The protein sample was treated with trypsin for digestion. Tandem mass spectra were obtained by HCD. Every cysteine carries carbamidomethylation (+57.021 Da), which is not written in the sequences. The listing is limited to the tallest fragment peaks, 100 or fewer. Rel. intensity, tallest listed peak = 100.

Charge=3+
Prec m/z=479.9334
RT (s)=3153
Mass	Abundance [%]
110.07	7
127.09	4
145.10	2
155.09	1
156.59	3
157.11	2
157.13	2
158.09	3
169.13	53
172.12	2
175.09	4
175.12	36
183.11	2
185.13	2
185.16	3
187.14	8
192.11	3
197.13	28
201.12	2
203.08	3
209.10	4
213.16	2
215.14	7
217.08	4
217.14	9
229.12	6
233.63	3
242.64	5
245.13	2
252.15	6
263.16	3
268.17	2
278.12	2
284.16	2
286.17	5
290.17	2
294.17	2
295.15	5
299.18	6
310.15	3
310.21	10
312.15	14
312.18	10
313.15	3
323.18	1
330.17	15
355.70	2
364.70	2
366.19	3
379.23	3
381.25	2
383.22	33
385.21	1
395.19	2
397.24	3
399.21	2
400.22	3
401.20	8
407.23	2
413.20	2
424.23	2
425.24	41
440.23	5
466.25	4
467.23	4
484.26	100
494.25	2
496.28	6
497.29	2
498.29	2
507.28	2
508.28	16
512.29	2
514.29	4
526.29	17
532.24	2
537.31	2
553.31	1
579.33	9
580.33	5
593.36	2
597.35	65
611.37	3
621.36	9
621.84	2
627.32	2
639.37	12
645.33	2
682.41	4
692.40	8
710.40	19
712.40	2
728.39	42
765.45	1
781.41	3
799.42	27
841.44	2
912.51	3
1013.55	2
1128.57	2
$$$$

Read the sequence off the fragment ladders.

Precursor m/z 479.9334 at 3+ works out to 1436.778 Da neutral mass.

We read the y series from the C-terminus, starting from water plus a proton (19.018):
y1 175.12: +156.10 = R
y2 312.18: +137.06 = H
y3 383.22: +71.04 = A
y4 484.26: +101.04 = T
y5 597.35: +113.09 = L/I
y6 728.39: +131.04 = M
y7 799.42: +71.03 = A
y8 912.51: +113.09 = L/I
y9 1013.55: +101.04 = T
y10 1128.57: +115.02 = D
Between the last y ion and the whole peptide (MH+): 309.22 = an unread stretch

The b series is read from the N-terminus and starts from a proton (1.007):
b2 197.13: +196.12 = perhaps P + V (order unknown)
b3 310.21: +113.08 = L/I
b4 425.24: +115.03 = D
b5 526.29: +101.05 = T
b6 639.37: +113.08 = L/I
b7 710.40: +71.03 = A
b8 841.44: +131.04 = M

Sequence with mass gaps: [196.12]LDTLAMLTAHR. Mass does not tell L from I, so L stands for either.

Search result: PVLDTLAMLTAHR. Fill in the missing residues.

196.12 = PV (calculated 196.121)
The whole peptide comes to 1436.781 Da, against 1436.778 measured.

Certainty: almost certain, 99%
Peak annotations: 484.26 is y4; 597.35 is y5; 169.13 is a2; 728.39 is y6; 425.24 is b4; 175.12 is y1; 383.22 is y3; 197.13 is b2; 799.42 is y7; 710.40 is b7; 526.29 is b5; 508.28 is b5-H2O; 330.17 is internal LDT; 312.15 is internal LDT-H2O; 639.37 is b6; 312.18 is y2; 310.21 is b3; 621.36 is b6-H2O; 217.14 is internal ML-CO; 579.33 is y5-H2O; 692.40 is b7-H2O; 187.14 is internal TL-CO; 401.20 is internal DTLA; 110.07 is imm. H; 215.14 is internal TL; 229.12 is internal LD; 299.18 is y5 2+; 295.15 is y2-NH3; 286.17 is internal TLA; 242.64 is y4 2+; 217.08 is internal DT; 175.09 is internal AM-CO; 209.10 is internal AH; 467.23 is y4-NH3; 466.25 is y4-H2O; 682.41 is a7; 781.41 is y7-H2O; 400.22 is y7 2+; 310.15 is internal TAH; 912.51 is y8; 158.09 is y1-NH3; 611.37 is a6; 156.59 is y2 2+; 192.11 is y3 2+; 366.19 is y3-NH3; 397.24 is a4; 203.08 is internal AM; 233.63 is y4-H2O 2+; 185.16 is internal VL-CO; 268.17 is internal TLA-H2O; 841.44 is b8; 1128.57 is y10; 364.70 is y6 2+; 1013.55 is y9; 290.17 is y5-H2O 2+; 245.13 is internal ML; 201.12 is internal LD-CO; 507.28 is y9 2+; 294.17 is y2-H2O; 213.16 is internal VL; 185.13 is internal LA; 157.13 is internal LA-CO; 407.23 is b4-H2O; 157.11 is y1-H2O